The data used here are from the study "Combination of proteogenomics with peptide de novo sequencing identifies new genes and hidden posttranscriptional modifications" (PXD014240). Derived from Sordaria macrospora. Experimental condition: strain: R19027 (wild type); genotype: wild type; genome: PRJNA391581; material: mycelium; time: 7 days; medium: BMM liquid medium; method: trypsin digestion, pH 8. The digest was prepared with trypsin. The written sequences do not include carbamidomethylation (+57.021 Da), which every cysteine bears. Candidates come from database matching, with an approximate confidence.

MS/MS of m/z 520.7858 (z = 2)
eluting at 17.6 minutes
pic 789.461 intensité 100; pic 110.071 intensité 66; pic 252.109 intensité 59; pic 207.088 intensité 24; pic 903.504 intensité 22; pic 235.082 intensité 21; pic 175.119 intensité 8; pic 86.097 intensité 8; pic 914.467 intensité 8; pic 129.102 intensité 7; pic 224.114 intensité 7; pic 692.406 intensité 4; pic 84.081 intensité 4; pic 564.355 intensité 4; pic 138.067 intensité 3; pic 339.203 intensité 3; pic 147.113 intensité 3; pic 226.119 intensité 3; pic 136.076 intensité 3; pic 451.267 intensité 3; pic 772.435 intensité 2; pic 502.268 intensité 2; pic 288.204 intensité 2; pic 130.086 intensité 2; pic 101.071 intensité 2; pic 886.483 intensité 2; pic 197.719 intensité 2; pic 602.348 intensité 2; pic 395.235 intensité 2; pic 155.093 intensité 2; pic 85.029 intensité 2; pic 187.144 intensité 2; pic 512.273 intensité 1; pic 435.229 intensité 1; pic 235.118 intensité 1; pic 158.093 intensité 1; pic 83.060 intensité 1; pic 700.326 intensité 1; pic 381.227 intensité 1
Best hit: HNPQLYLR
Confidence in the match: secure
Not ruled out: none
Calculated monoisotopic mass: 1039.5563 Da
Bonds covered: 7 of 7
Protein: Phosphatidylserine decarboxylase proenzyme 2 (PSD2, A0A8S9A5E1)
Protein positions: 458-465
Organism: Sordaria macrospora
Precursor neutral mass: 1039.557 Da
Order not fixed by the main ion series: none
Peak annotations: 175.119 [y1], 288.204 [y2], 451.267 [y3], 564.355 [y4], 692.406 [y5], 789.461 [y6], 395.235 [y6^2+], 903.504 [y7], 252.109 [b2], 158.093 [y1-NH3], 772.435 [y6-NH3], 886.483 [y7-NH3], 235.082 [b2-NH3], 224.114 [a2], 512.273 [precursor-NH3^2+], 226.119 [int(PQ)], 339.203 [int(PQL)], 502.268 [int(PQLY)], 86.097 [imm L/I], 101.071 [imm Q], 110.071 [imm H], 136.076 [imm Y]